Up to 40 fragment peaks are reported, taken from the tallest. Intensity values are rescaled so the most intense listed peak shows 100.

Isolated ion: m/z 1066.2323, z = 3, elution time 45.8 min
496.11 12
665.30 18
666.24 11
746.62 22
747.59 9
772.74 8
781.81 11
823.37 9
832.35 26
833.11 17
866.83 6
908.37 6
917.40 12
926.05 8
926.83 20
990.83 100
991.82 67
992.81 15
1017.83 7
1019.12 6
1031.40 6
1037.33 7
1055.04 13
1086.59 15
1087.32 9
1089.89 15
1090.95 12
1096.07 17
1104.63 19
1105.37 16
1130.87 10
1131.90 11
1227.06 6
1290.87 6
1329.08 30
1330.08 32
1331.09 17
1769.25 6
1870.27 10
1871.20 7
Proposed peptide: (tmtpro)-AQNQPSSIC(cam)STTTSTPAAVPVQQSK(tmtpro)
Conf.: probable
Competing matches: n/a
Molecular formula: C122[13C]14H228N34[15N]4O47S
Error: +1.9 ppm
Explained intensity: 58%
Protein match: AF4/FMR2 family member 3 (AFF3, P51826)
Protein's organism: Homo sapiens
Order not shown by the fragments: A1-Q4, P5-S7, S10-T15, P16-A17, P20-Q23, S24-K25
What each peak is:
  496.11 y6++
  665.30 y10++
  746.62 b4
  747.59 b4 iso1
  781.81 b12-H2O++
  832.35 b13-H2O++
  926.05 b15-H2O++
  990.83 y6
  991.82 y6 iso1
  1017.83 b7
  1019.12 b17++
  1089.89 y7
  1130.87 b8
  1290.87 b9
  1329.08 y10
  1330.08 b23++

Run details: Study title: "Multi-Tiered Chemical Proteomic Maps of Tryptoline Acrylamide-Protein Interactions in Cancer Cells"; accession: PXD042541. Sampled organism(s): Homo sapiens. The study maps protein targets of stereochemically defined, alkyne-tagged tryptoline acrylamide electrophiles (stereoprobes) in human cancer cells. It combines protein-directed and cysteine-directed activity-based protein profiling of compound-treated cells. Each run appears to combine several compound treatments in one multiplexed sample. Sample conditions: strain: Ramos; material: cells. The sample was digested using trypsin. Fragmentation: CID. Fragment masses are of low resolution, good to about 0.5 m/z.